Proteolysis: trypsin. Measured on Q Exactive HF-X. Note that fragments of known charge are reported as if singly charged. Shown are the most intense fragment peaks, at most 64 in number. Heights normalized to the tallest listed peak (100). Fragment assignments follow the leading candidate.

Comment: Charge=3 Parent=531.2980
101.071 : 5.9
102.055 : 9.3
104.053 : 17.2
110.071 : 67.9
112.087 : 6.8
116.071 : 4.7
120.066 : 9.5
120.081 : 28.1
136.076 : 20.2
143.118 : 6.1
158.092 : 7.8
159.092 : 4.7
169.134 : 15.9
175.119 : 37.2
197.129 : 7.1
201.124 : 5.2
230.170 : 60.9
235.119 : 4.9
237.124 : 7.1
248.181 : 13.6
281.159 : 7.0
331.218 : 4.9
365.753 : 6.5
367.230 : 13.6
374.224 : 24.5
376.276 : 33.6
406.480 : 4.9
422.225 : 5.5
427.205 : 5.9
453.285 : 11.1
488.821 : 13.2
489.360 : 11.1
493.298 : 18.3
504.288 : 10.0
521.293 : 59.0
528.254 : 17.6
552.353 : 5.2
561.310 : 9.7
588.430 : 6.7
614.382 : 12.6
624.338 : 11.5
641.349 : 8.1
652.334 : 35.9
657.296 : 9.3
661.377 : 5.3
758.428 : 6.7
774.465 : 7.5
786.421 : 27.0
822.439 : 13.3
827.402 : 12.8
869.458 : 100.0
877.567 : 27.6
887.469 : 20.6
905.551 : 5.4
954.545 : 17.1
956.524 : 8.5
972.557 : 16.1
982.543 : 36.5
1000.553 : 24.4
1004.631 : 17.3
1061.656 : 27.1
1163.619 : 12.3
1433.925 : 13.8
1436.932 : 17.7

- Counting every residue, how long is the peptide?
  It contains 12 residues.

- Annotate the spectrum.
  120.066: y(1) +T, 367.230: b(1) +(tmt)-H, 504.288: b(2) +H, 561.310: b(3) +G, 281.159: b(3)(2+), 786.421: b(5) +PQ, 887.469: b(6) +T, 1000.553: b(7) +L, 1163.619: b(8) +Y, 102.055: y(1)-H2O, 201.124: y(2)-H2O, 869.458: b(6)-H2O, 982.543: b(7)-H2O, 758.428: a(5), 972.557: a(7), 101.071: Imm-Q, 110.071: Imm-H, 136.076: Imm-Y, 230.170: tag ion

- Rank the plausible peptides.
  - (tmt)-HHGPQTLYLPVT (confident, 99%)

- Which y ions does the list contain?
  y1.

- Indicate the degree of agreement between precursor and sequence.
  Error in ppm: 0.0 (calculated m/z 531.2980).

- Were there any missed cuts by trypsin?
  Missed cleavages: none.

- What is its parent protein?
  Neutral alpha-glucosidase AB (GANAB, Q14697), residues 785 to 796.